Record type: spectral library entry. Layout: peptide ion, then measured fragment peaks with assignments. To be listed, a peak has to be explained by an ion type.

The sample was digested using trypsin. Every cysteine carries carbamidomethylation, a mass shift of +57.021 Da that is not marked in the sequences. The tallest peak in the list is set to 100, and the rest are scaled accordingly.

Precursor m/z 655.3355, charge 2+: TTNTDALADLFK
(120.081 30) = F immonium
(129.102 29) = y1-H2O+
(130.086 100) = y1-NH3+
(147.113 38) = y1+
(175.108 96) = a2+
(185.092 26) = b2-H2O+
(188.103 17) = TN-CO internal
(198.087 9) = TN-H2O internal
(203.102 54) = b2+
(216.098 39) = TN internal
(294.181 46) = y2+
(299.135 12) = b3-H2O+
(300.155 26) = DAL internal
(313.114 9) = NTD-H2O internal
(317.145 10) = b3+
(331.124 5) = NTD internal
(371.193 5) = DALA internal
(402.162 12) = NTDA internal
(407.264 41) = y3+
(522.292 34) = y4+
(545.282 20) = y10-H2O++
(593.329 73) = y5+
(596.301 4) = y11-NH3++
(706.413 48) = y6+
(777.449 70) = y7+
(892.476 72) = y8+
(993.525 55) = y9+
(1089.554 10) = y10-H2O+
(1090.545 24) = y10-NH3+
(1107.565 83) = y10+
Reliability: firm, 99%

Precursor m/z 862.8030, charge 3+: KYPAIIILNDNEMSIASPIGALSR
(136.076 14) = Y immonium
(175.119 14) = y1+
(262.150 6) = y2+
(282.180 14) = PAI internal
(292.165 6) = b2+
(357.217 5) = y7++
(395.265 18) = PAII internal
(503.294 8) = y5+
(508.349 6) = PAIII internal
(573.340 14) = b5+
(686.421 6) = b6+
(713.429 68) = y7+
(799.505 16) = b7+
(800.459 76) = y8+
(871.497 100) = y9+
(912.585 5) = b8+
(984.576 36) = y10+
(1071.612 45) = y11+
(1202.653 8) = y12+
(1384.742 5) = b12+
(1585.793 6) = b14-NH3+
Reliability: firm, 99%